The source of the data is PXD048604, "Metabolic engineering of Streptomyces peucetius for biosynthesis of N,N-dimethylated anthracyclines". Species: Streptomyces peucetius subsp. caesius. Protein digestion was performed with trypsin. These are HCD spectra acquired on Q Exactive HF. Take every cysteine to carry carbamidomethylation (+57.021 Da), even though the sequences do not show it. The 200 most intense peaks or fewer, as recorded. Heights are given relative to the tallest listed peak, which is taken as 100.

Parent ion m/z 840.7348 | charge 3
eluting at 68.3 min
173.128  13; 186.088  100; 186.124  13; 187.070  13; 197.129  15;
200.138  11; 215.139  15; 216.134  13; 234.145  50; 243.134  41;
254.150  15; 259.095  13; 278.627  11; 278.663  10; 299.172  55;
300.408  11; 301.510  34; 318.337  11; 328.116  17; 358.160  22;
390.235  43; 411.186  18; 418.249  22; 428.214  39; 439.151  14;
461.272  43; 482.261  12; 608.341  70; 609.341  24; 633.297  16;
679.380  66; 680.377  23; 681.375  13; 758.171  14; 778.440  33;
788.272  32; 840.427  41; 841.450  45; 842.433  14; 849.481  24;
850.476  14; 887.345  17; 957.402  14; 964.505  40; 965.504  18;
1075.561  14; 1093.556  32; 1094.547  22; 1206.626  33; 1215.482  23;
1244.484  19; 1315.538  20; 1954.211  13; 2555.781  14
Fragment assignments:
- y2, 234.145
- y4, 390.235
- y5, 461.272
- y6, 608.341
- y7, 679.380
- y8, 778.440
- y9, 849.481
- y10, 964.505
- y11, 1093.556
- y12, 1206.626
- b2, 186.088
- b3, 299.172
- b4, 428.214
- b9, 957.402
- b11, 1215.482
- y2-H2O, 216.134
- b4-NH3, 411.186
- int. DA, 187.070
- int. IE-CO, 215.139
- int. IE, 243.134
- int. EE, 259.095
- int. PDD, 328.116
- int. EEV, 358.160
- y6 isotope, 609.341
- y10 isotope, 965.504
Candidates: {"GQIEPDDAMEEVLEDAVAFAGVSK": "99%"}
Bonds covered: 15 of 23
Species: Streptomyces peucetius
Precursor neutral mass: 2519.183 Da
Order taken from the database: G1-Q2, P5-M9, G21-V22, S23-K24